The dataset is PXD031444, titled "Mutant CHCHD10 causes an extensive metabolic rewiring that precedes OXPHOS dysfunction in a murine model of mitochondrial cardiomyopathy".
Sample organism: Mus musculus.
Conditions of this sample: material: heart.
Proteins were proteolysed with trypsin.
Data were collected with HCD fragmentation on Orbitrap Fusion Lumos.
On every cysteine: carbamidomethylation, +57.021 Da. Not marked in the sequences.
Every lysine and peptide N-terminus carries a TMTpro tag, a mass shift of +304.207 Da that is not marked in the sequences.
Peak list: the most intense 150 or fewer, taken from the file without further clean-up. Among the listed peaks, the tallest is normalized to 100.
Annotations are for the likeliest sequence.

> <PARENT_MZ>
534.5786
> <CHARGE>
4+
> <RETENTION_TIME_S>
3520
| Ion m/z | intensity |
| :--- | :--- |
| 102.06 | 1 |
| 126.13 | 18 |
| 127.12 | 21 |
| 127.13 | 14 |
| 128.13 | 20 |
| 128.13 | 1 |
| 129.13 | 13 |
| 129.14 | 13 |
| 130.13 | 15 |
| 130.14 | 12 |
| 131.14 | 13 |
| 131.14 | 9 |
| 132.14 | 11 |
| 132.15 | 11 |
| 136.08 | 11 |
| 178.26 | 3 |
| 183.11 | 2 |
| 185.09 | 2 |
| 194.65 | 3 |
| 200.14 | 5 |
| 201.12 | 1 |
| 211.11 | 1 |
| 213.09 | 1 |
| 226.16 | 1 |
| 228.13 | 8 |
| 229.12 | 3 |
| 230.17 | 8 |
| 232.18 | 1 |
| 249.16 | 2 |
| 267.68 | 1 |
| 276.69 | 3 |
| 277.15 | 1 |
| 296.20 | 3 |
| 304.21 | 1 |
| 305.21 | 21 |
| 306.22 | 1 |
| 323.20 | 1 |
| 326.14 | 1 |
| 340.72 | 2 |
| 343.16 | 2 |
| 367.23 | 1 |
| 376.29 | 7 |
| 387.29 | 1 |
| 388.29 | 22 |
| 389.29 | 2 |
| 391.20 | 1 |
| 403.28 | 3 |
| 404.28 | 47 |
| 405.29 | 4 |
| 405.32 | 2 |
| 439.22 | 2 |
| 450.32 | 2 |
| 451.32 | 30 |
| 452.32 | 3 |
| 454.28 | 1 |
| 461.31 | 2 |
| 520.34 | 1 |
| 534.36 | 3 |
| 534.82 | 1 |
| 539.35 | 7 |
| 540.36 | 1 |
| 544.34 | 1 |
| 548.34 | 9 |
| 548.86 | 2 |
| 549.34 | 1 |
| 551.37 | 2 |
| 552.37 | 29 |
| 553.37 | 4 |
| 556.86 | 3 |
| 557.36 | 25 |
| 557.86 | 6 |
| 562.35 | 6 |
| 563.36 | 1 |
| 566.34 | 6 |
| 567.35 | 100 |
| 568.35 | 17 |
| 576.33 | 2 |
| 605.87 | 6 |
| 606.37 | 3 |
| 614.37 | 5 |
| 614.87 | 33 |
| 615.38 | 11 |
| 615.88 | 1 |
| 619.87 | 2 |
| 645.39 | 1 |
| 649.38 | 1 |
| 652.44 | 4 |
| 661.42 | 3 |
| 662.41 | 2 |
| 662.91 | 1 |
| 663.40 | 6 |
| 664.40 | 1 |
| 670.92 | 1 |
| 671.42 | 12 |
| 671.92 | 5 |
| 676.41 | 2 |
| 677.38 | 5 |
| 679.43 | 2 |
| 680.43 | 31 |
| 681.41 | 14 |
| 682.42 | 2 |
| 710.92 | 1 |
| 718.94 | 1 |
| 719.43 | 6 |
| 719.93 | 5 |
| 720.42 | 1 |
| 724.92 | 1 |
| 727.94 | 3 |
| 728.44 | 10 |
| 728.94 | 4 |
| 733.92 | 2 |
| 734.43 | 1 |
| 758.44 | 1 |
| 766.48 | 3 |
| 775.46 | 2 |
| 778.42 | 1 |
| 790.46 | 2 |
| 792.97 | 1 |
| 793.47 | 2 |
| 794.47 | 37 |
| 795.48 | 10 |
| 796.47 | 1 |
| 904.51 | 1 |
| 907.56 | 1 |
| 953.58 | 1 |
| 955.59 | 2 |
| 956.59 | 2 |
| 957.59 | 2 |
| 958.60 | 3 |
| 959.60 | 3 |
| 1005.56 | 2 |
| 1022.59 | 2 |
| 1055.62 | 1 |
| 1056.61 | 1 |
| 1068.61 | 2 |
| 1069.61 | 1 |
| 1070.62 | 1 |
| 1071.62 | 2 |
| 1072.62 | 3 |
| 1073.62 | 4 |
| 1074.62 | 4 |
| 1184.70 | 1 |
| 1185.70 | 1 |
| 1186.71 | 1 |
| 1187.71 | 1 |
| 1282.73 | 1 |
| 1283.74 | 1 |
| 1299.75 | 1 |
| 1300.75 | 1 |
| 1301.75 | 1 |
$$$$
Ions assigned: imm E 102.06 | tag reporter 126.13 | tag reporter 127.12 | tag reporter 127.13 | tag reporter 128.13 | tag reporter 128.13 | tag reporter 129.13 | tag reporter 129.14 | tag reporter 130.13 | tag reporter 130.14 | tag reporter 131.14 | tag reporter 131.14 | tag reporter 132.14 | tag reporter 132.15 | imm Y 136.08 | internal IN-CO 200.14 | internal LD-CO 201.12 | y1²⁺ 226.16 | internal IN 228.13 | internal LD 229.12 | internal YI-CO 249.16 | y2-H2O²⁺ 267.68 | y2²⁺ 276.69 | internal YI 277.15 | intact tag 305.21 | intact tag isotope 306.22 | internal NLD 343.16 | a1 376.29 | internal YIN 391.20 | b1 404.28 | b1 isotope 405.29 | y1 451.32 | y1 isotope 452.32 | internal DK-CO 520.34 | y2-H2O 534.36 | a2 539.35 | a2 isotope 540.36 | internal KE-H2O 544.34 | internal DK 548.34 | internal DK isotope 549.34 | y2 552.37 | y2 isotope 553.37 | y4²⁺ 557.36 | y4²⁺ isotope 557.86 | internal KE 562.35 | internal KE isotope 563.36 | b2 567.35 | b2 isotope 568.35 | y5-H2O²⁺ 605.87 | y5-H2O²⁺ isotope 606.37 | y5²⁺ 614.87 | y5²⁺ isotope 615.38 | y5²⁺ 2nd isotope 615.88 | a3 652.44 | internal LDK 661.42 | y3-H2O 663.40 | y3-H2O isotope 664.40 | y6²⁺ 671.42 | y6²⁺ isotope 671.92 | internal DKE 677.38 | b3 680.43 | y3 681.41 | y3 isotope 682.42 | b7-H2O²⁺ 718.94 | b7-NH3²⁺ 719.43 | b7-NH3²⁺ isotope 719.93 | b7²⁺ 727.94 | y7²⁺ 728.44 | y7²⁺ isotope 728.94 | a4 766.48 | internal NLDK 775.46 | internal LDKE 790.46 | b4 794.47 | b4 isotope 795.48 | b5 907.56 | b6-NH3 1005.56 | b6 1022.59
Candidate peptides:
1. VYINLDKETK | 0.99
Modified residues: only the fixed ones | Elemental formula: C79[13C]21H166N16[15N]6O27 | Matched intensity: 83% | Bond coverage: 9 of 9 | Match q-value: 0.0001 | Organism: Mus musculus